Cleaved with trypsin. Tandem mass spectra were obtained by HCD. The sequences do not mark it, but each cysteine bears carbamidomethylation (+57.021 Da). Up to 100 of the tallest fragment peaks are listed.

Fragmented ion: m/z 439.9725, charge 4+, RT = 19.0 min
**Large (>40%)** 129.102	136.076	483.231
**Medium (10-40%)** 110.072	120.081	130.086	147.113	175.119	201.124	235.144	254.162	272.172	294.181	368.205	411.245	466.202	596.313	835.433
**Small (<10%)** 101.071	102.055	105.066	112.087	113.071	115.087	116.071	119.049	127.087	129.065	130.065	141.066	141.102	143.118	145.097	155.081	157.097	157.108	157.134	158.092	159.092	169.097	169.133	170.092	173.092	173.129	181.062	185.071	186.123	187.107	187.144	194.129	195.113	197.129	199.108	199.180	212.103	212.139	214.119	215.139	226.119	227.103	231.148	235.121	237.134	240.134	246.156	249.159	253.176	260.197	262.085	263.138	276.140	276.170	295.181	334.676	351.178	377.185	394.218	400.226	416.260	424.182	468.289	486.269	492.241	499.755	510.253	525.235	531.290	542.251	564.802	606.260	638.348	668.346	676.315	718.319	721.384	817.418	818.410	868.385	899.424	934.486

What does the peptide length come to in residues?
The peptide has 14 residues.

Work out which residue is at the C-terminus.
Lysine, K.

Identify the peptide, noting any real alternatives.
RPNDIYVNM(+15.99)KTDFK - very high, 99%

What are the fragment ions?
R-NH3 immonium = 112.087 | F immonium = 120.081 | y1-H2O = 129.102 | y1-NH3 = 130.086 | Y immonium = 136.076 | y1 = 147.113 | internal-VN-CO = 186.123 | internal-PN = 212.103 | internal-VN = 214.119 | internal-YV-CO = 235.144 | b2-NH3 = 237.134 | b2 = 254.162 | internal-NM(+15.99) = 262.085 | internal-YV = 263.138 | internal-M(+15.99)K = 276.140 | y2-H2O = 276.170 | y2 = 294.181 | b3-NH3 = 351.178 | b3 = 368.205 | internal-YVN = 377.185 | b4-NH3 = 466.202 | b4 = 483.231 | y4-H2O = 492.241 | y8^2 = 499.755 | y4 = 510.253 | b5 = 596.313 | y5 = 638.348 | y6-CH4SO = 721.384 | y7-CH4SO = 835.433 | y7 = 899.424

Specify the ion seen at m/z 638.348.
Peak at m/z 638.348, assigned y5: the last 5 residues (KTDFK), charge 1+.

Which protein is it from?
Ribonuclease P protein subunit p20 (POP7, O75817), residues 33 to 46.

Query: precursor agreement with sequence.
The calculated m/z comes out at 439.9726, for an error of -0.3 ppm.